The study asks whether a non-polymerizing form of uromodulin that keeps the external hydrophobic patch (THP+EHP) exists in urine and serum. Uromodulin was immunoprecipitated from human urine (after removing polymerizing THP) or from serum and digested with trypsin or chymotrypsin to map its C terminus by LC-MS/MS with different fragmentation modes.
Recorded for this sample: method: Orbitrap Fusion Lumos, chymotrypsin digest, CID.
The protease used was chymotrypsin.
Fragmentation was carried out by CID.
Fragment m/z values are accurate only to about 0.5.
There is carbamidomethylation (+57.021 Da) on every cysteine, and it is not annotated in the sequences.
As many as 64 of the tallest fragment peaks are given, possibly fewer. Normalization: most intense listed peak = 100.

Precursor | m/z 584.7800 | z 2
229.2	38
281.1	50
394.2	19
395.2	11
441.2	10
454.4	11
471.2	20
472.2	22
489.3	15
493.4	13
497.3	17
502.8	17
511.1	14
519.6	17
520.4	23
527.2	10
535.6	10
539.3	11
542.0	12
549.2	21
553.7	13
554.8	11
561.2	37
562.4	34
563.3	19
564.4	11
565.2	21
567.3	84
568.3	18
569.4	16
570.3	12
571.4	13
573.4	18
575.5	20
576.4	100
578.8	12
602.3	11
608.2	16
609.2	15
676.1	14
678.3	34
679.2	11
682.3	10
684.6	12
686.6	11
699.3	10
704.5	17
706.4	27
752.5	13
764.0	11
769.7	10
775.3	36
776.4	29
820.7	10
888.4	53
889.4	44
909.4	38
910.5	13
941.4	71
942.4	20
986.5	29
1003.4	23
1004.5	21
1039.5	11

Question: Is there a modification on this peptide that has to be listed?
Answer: The answer is no.

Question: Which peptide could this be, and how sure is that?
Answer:
#1 FDLGQDVIDF (prob. 99%)

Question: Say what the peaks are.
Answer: 281.1 -> y2, 394.2 -> y3, 561.2 -> b5, 608.2 -> y5, 775.3 -> b7, 888.4 -> b8, 1003.4 -> b9

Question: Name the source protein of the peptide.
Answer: Rab GDP dissociation inhibitor alpha (GDI1, P31150), residues 175 to 184; the same sequence is also encoded elsewhere (other genes: 1).

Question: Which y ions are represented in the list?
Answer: y2, y3 and y5.

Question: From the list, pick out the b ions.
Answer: b5, b7, b8 and b9.

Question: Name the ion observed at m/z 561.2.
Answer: The peak at m/z 561.2 comes from b5, that is, the first 5 residues (FDLGQ), charge 1+.